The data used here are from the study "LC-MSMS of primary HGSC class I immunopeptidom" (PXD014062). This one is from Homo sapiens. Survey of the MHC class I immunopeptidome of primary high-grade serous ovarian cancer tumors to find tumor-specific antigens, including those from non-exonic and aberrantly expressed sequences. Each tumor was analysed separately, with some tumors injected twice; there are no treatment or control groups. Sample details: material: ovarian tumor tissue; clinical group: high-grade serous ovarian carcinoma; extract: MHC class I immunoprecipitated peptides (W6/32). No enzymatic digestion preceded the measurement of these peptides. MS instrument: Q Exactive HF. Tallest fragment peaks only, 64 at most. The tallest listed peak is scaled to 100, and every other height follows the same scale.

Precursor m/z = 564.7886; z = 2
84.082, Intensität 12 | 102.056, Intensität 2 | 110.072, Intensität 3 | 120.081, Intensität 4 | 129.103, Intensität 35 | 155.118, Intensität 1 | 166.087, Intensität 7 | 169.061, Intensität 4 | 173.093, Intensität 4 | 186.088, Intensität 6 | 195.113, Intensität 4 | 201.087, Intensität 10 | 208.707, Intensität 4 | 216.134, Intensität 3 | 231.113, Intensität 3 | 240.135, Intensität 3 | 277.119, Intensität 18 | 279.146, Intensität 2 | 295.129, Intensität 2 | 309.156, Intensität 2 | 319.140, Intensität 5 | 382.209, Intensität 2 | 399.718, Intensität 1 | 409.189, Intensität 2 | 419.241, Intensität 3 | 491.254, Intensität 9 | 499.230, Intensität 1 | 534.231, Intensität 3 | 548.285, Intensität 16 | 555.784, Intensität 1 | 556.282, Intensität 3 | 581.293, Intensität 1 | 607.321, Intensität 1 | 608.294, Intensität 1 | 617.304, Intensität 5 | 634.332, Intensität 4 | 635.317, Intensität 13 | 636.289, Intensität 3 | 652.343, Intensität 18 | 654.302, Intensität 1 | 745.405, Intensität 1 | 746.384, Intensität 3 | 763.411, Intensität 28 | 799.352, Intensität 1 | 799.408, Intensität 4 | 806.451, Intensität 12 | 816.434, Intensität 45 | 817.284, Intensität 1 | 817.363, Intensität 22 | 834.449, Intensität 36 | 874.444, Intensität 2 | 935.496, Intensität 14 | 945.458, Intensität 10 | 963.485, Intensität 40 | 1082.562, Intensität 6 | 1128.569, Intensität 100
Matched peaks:
y1: 166.087
y2: 295.129
y5: 581.293
b3: 419.241
b4: 548.285
b5: 635.317
b6: 763.411
b6^2+: 382.209
b7: 834.449
b8: 963.485
y2-H2O: 277.119
b5-H2O: 617.304
b5-H2O^2+: 309.156
b6-H2O: 745.405
b6-NH3: 746.384
b7-H2O: 816.434
a5: 607.321
a7: 806.451
a8: 935.496
prec-H2O^2+: 555.784
prec: 1128.569
int. AE-CO: 173.093
int. AE: 201.087
int. SK: 216.134
immonium K-NH3: 84.082
immonium E: 102.056
immonium F: 120.081
Best match: RVYESKAEF (prob. 0.99)
PTMs: none
Chemical formula: C51H77N13O16
Calculated monoisotopic mass: 1127.5611 Da
Precursor mass error: +1.3 ppm
Share of listed intensity explained: 70%
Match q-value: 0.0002
Protein match: Clustered mitochondria protein homolog (CLUH, O75153)
Protein positions: 1154-1162
Order not shown by the fragments: R1-Y3